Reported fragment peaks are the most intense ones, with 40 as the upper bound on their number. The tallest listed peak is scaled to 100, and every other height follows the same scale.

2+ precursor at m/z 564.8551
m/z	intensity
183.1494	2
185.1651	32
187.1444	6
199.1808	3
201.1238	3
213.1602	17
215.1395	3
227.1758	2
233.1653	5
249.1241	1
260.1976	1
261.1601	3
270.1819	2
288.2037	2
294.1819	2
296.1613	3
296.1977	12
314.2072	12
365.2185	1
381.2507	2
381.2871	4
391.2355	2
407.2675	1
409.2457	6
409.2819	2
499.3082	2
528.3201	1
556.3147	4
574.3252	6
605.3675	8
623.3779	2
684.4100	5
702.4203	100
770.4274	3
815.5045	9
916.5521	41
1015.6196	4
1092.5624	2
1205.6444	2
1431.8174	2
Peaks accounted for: y2 +FK at 294.1819; y3 +I at 407.2675; y5 +PT at 605.3675; y6 +P at 702.4203; y7 +L at 815.5045; y8 +T at 916.5521; y9 +V at 1015.6196; b2 +IV at 213.1602; b3 +T at 314.2072; y6-H2O at 684.4100; y9-H2O++ at 499.3082; b3-H2O at 296.1977; b4-H2O at 409.2819; a2 at 185.1651; internal TL-CO at 187.1444; internal VT at 201.1238; internal TL at 215.1395; internal IF-CO at 233.1653; internal IF at 261.1601; internal PPT at 296.1613; internal TLPP at 409.2457; internal PPTIF at 556.3147
Sequences that fit:
  IVTLPPTIFK [99%]
Modifications: none; Molecular formula: C56H93N11O13; Precursor mass error: +0.2 ppm; Share of listed intensity explained: 87%; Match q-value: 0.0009; Species: Saccharomyces cerevisiae; Precursor neutral mass: 1127.696 Da; Residues the ladder does not order: P6-T7, F9-K10

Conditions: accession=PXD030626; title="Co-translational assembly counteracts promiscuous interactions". The sample was sourced from Saccharomyces cerevisiae. Experimental condition: material: affinity pull-down eluate. The digestion used trypsin. The mass spectrometer used for acquisition was Orbitrap Fusion Lumos. Fragment m/z values are singly charged equivalents where a charge could be assigned, and as recorded otherwise.